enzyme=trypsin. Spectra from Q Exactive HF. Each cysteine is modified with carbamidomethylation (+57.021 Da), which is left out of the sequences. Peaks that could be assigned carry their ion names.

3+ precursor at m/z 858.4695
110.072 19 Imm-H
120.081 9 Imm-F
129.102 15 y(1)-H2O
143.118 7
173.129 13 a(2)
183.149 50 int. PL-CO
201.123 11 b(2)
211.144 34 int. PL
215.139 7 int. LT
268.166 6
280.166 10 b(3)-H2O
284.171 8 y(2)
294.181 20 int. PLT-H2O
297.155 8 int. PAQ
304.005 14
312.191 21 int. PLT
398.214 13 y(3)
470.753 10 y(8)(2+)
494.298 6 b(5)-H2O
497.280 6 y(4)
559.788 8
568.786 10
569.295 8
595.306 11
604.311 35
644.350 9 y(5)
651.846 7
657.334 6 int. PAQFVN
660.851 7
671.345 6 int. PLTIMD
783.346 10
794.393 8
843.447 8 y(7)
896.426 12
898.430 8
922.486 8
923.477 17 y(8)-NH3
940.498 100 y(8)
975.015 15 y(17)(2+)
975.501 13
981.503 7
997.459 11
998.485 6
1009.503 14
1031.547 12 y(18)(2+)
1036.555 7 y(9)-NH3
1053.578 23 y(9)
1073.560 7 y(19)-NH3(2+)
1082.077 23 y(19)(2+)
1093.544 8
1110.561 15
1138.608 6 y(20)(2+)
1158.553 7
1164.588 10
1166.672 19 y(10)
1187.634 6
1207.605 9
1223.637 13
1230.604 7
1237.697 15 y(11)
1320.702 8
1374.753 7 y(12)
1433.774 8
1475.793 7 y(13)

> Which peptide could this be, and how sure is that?
LSPLTIMDNLTHAIIPAQFVNHK
Certainty: 0.99

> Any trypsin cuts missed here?
No missed sites.

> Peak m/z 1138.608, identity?
The identity of the m/z 1138.608 peak is y(20)(2+): the last 20 residues (LTIMDNLTHAIIPAQFVNHK), charge 2+.